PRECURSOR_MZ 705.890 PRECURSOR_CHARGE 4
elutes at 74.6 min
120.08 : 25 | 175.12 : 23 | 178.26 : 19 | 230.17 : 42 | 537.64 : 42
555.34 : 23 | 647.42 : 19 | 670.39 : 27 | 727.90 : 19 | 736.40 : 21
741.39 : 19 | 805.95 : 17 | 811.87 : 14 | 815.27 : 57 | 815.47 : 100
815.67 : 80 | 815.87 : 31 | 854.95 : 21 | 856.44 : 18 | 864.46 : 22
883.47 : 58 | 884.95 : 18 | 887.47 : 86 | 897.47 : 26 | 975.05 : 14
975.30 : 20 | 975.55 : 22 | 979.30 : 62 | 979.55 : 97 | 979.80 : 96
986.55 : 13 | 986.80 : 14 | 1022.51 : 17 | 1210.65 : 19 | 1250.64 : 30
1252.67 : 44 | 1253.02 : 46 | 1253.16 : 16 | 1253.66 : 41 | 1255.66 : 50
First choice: [TMTpro]-GITC[Carbamidomethyl]FLVDRDTEGFQIGK[TMTpro]R
Match probability: 99%
Mods: a TMTpro tag on the N-terminus, carbamidomethylation on C4 and a TMTpro tag on K18; Calculated mass: 2819.5249 Da; Matched intensity: 27%; Bonds covered: 9 of 18; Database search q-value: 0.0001; Organism: Mus musculus; Neutral mass: 2819.531 Da; Residues the ladder does not order: G1-C4, L6-D8, T11-E12, F14-Q15, I16-K18
Peak annotations: imm F = 120.08 | y1 = 175.12 | y11+++ = 537.64 | y7++ = 555.34 | y3-NH3 = 647.42 | y9++ = 670.39 | y10++ = 727.90 | b4 = 736.40 | b10++ = 741.39 | y11++ = 805.95 | y12-NH3++ = 854.95 | b12++ = 856.44 | b5 = 883.47 | b13++ = 884.95 | b15++ = 1022.51 | b8 = 1210.65

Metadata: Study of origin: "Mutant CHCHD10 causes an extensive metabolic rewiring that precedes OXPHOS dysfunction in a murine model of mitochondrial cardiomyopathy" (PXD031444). organism=Mus musculus. Experimental condition: material: heart. The digest was prepared with trypsin. MS/MS on Orbitrap Fusion Lumos, fragmentation by HCD.